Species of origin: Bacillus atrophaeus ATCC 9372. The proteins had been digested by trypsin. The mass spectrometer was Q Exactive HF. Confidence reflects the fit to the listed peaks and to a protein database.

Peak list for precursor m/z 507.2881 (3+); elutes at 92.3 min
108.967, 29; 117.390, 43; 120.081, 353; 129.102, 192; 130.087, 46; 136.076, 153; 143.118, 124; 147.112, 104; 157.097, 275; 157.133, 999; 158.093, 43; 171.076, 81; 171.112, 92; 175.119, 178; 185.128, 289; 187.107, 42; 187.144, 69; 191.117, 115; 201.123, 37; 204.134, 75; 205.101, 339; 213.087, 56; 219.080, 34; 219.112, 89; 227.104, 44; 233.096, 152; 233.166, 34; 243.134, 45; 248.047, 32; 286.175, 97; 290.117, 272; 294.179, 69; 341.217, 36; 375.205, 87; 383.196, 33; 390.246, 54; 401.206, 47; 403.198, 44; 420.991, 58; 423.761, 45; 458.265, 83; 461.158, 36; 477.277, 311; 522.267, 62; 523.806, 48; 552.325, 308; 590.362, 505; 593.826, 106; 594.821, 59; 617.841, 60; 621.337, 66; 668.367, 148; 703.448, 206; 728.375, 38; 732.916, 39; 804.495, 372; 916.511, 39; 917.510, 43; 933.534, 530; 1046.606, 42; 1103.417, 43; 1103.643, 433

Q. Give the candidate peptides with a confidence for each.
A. AITMGIETILSSKR (99%)

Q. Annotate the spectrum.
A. GI-CO internal (143.12), a2 (157.13), y1-NH3 (158.09), GI internal (171.11), y1 (175.12), b2 (185.13), LS internal (201.12), TM-CO internal (205.10), TM internal (233.10), IE internal (243.13), b3 (286.18), TMG internal (290.12), y3 (390.25), GIET internal (401.21), ITMG internal (403.20), y8-H2O^2+ (458.27), y4 (477.28), y9^2+ (523.81), y10^2+ (552.33), y5 (590.36), y11^2+ (617.84), y12^2+ (668.37), y6 (703.45), y7 (804.50), y8-NH3 (916.51), y8-NH3 isotope (917.51), y8 (933.53), y9 (1046.61), y10 (1103.64)

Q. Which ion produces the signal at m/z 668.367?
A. That peak, m/z 668.367, is y12^2+: the last 12 residues (TMGIETILSSKR), charge 2+.

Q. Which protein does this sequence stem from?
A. Glucosamine-6-phosphate deaminase (nagB, A0ABM5M1L5), residues 179 to 192.